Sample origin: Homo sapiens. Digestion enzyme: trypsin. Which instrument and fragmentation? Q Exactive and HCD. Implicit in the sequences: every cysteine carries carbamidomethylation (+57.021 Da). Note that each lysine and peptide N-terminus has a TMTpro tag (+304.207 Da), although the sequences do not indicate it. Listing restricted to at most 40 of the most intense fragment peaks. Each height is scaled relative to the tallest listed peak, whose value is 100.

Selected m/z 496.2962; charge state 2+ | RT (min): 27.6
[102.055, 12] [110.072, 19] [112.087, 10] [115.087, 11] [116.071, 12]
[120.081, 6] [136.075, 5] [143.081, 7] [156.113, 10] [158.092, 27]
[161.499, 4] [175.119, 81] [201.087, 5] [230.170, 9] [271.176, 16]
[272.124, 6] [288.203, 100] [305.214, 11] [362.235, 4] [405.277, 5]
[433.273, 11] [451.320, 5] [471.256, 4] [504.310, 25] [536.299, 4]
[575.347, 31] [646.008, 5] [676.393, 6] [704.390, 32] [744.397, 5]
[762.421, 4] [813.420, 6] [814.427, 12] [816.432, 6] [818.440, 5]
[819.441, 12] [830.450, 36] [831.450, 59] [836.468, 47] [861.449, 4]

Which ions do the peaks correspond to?
- 175.119: y(1) +R
- 288.203: y(2) +I
- 362.235: b(1) +G
- 433.273: b(2) +A
- 504.310: b(3) +A
- 575.347: b(4) +A
- 704.390: b(5) +E
- 158.092: y(1)-NH3
- 271.176: y(2)-NH3
- 471.256: y(4)-NH3
- 405.277: a(2)
- 676.393: a(5)
- 115.087: internal-AA-CO
- 143.081: internal-AA
- 201.087: internal-AE
- 272.124: internal-AAE
- 102.055: E immonium
- 112.087: R-NH3 immonium
- 305.214: tag ion

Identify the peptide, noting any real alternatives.
GAAAEIR
Confidence in the match: 0.99
Close rivals: none found

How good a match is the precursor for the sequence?
From the calculated m/z, 496.2964, an error of -0.4 ppm follows.

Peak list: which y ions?
y1 and y2.